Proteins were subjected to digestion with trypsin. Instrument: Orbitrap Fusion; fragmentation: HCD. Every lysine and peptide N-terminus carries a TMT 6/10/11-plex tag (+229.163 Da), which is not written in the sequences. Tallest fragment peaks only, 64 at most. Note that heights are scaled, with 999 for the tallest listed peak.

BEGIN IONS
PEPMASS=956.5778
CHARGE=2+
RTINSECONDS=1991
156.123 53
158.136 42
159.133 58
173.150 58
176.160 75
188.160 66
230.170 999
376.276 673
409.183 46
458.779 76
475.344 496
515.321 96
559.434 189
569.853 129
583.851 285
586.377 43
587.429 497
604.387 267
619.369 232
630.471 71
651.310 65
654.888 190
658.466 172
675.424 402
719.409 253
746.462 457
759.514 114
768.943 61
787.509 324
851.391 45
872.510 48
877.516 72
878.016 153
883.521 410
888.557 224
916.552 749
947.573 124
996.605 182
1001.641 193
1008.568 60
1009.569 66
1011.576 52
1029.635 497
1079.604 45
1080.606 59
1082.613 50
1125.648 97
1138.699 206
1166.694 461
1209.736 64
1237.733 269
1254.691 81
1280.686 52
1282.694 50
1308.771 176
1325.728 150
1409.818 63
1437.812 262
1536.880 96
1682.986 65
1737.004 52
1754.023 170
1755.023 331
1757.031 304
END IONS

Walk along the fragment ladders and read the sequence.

Charge 2+ and m/z 956.5778 put the neutral mass of the precursor at 1911.141 Da.

From a start of water plus a proton (19.018), the y ions read from the C-terminal end:
y1 376.276: +357.258 = K(+229.16)
y2 475.344: +99.068 = V
y3 604.387: +129.043 = E
y4 675.424: +71.037 = A
y5 746.462: +71.038 = A
y6 883.521: +137.059 = H
y7 996.605: +113.084 = L/I
y8 1125.648: +129.043 = E
y9 1254.691: +129.043 = E
y10 1325.728: +71.037 = A
The whole peptide (MH+) lies 586.42 above the last y ion, matching K(+229.16) with the terminal +229.16

From the N-terminus, the b series, with one proton (1.007) as its origin:
b1 587.429: +586.422 = K(+229.16) with the terminal +229.16
b2 658.466: +71.037 = A
b3 787.509: +129.043 = E
b4 916.552: +129.043 = E
b5 1029.635: +113.083 = L/I
b6 1166.694: +137.059 = H
b7 1237.733: +71.039 = A
b8 1308.771: +71.038 = A
b9 1437.812: +129.041 = E
b10 1536.880: +99.068 = V
Final b -> MH+ less water: 357.26 = K(+229.16)

Answer: the peptide is KAEELHAAEVK, with calculated mass 1911.140 Da. The masses do not tell L from I, so that choice is not read from the ladders.

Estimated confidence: 99%
What each peak is: [(376.276, "y1"), (475.344, "y2"), (604.387, "y3"), (675.424, "y4"), (746.462, "y5"), (883.521, "y6"), (996.605, "y7"), (1125.648, "y8"), (1254.691, "y9"), (1325.728, "y10"), (587.429, "b1"), (658.466, "b2"), (787.509, "b3"), (916.552, "b4"), (1029.635, "b5"), (515.321, "b5^2+"), (1166.694, "b6"), (583.851, "b6^2+"), (1237.733, "b7"), (619.369, "b7^2+"), (1308.771, "b8"), (654.888, "b8^2+"), (1437.812, "b9"), (719.409, "b9^2+"), (1536.880, "b10"), (768.943, "b10^2+"), (586.377, "y3-H2O"), (559.434, "a1"), (630.471, "a2"), (759.514, "a3"), (888.557, "a4"), (1001.641, "a5"), (1138.699, "a6"), (1209.736, "a7"), (1409.818, "a9"), (947.573, "p-H2O^2+"), (409.183, "internal HAAE"), (230.170, "intact tag")]